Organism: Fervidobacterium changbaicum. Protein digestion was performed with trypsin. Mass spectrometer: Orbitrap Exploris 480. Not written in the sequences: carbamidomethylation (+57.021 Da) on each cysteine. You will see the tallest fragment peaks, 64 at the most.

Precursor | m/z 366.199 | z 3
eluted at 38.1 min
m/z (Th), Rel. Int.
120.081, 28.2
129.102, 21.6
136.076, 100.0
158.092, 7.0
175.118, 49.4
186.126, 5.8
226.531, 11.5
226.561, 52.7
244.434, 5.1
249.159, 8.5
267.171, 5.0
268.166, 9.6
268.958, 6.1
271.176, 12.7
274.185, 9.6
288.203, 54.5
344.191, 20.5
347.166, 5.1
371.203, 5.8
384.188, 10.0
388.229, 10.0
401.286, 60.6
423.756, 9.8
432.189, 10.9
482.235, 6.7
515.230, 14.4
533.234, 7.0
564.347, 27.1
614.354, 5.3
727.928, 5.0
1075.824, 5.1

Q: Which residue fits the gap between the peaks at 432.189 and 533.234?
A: The residue matching the gap of 101.045 is threonine (T), residue mass 101.048.

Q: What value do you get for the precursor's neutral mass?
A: Subtract 1.00728 from the m/z and multiply the result by 3: 1095.575 Da.

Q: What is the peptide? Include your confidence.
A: KGDMTYILR
How sure: almost certain, 99%
Next best: none

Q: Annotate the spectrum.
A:
- 136.076: imm(Y)
- 158.092: y1-NH3+
- 175.118: y1+
- 186.126: b2+
- 271.176: y2-NH3+
- 288.203: y2+
- 401.286: y3+
- 432.189: b4+
- 515.230: b5-H2O+
- 533.234: b5+
- 564.347: y4+

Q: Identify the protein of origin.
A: DUF3798 domain-containing protein (CBS1_05965, A0ABX5QSL4), residues 270 to 278.